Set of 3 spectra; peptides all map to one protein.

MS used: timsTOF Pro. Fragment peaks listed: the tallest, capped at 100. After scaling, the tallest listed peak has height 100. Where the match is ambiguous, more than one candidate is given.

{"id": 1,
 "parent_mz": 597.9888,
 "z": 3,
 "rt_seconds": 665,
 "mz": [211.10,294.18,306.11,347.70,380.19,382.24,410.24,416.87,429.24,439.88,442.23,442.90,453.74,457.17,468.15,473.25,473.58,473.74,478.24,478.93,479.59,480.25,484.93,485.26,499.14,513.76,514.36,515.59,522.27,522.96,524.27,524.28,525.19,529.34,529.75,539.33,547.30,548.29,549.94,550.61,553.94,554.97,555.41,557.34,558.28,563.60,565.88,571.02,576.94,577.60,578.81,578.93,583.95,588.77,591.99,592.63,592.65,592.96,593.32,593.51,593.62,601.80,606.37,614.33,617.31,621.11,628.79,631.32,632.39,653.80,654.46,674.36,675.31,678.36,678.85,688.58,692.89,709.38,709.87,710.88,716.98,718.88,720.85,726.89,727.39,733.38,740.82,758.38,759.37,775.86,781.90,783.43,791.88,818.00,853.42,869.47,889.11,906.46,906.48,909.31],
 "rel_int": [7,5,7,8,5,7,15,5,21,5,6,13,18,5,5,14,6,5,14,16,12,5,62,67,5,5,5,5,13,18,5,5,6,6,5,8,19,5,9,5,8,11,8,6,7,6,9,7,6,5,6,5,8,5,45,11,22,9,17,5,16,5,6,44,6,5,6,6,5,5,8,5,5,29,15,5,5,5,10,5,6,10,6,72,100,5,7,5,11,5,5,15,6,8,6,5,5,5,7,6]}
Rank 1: EPLPQAIHPDHKPANK (0.99)
Ions assigned:
347.70	y6^2
410.24	int. LPQA
429.24	y4
453.74	y8^2
478.24	int. PDHK
484.93	y13^3
485.26	y13^3 13C
513.76	y9-NH3^2
522.27	y9^2
547.30	int. PQAIH
554.97	y15^3
557.34	y5
578.81	y10^2
591.99	p-H2O^3
614.33	y11^2
678.36	y12^2
726.89	y13^2
727.39	y13^2 13C
783.43	y14^2
906.48	y8

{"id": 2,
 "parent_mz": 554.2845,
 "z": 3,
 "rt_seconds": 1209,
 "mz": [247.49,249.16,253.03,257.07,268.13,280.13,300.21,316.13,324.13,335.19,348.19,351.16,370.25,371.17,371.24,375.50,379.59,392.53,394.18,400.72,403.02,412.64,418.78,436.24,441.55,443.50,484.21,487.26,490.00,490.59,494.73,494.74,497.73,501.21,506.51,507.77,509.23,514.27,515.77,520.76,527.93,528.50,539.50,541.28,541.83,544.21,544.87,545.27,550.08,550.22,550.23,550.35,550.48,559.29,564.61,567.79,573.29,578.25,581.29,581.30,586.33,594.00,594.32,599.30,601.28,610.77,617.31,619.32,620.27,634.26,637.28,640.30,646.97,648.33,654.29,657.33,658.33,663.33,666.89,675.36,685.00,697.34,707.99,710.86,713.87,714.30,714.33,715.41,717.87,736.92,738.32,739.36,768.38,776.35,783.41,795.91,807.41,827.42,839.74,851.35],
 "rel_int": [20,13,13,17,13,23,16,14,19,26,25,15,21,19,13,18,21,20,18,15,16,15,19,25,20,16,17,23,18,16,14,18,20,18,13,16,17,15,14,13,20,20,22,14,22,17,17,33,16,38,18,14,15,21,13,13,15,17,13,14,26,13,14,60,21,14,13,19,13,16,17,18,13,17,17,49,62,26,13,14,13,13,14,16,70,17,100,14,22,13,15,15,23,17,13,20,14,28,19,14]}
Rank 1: AYIGKAETLDYTSTK (0.99)
Ions assigned:
335.19	y3
348.19	b3
370.25	int. IGKA
436.24	y4
581.29	y5-H2O
586.33	b6-H2O
599.30	y5
648.33	y12-H2O^2
657.33	y12^2
713.87	y13^2
714.33	y6
827.42	y7

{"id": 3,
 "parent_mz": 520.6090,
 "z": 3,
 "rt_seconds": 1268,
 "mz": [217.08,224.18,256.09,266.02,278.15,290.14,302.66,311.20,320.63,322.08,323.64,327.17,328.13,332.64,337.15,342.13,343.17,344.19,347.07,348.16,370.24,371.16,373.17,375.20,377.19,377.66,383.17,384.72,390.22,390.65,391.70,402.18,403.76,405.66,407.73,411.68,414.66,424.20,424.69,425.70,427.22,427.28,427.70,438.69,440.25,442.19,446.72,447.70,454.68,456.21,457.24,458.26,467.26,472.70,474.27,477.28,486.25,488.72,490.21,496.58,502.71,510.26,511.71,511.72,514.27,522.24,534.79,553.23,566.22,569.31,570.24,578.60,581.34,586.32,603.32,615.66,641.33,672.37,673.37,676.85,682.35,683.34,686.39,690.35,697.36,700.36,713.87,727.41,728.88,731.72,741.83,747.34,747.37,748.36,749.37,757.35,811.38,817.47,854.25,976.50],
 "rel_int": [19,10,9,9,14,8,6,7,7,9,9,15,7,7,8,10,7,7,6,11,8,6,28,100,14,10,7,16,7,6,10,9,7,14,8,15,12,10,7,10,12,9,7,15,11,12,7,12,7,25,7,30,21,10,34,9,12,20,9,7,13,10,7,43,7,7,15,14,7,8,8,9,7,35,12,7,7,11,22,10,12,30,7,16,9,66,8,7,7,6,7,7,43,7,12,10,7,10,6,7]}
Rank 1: SEKIQNLGSEVPMK (0.99)
Ions assigned:
217.08	b2
278.15	y2
327.17	b3-H2O
370.24	int. KIQ
375.20	y3
427.22	b8-NH3^2
440.25	b4-H2O
457.24	y4-NH3
458.26	b4
474.27	y4
586.32	b5
603.32	y5
672.37	y12^2
682.35	b6-H2O
683.34	b6-NH3
690.35	y6
700.36	b6
747.37	y7

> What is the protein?
NADPH-dependent aldehyde reductase 1, chloroplastic-like (LOC101505375, A0A1S2YP40, Cicer arietinum).

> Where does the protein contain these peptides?
EPLPQAIHPDHKPANK (24-39), AYIGKAETLDYTSTK (187-201), SEKIQNLGSEVPMK (241-254).

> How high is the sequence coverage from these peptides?
The peptides include 45 of the 293 residues of the protein (15%).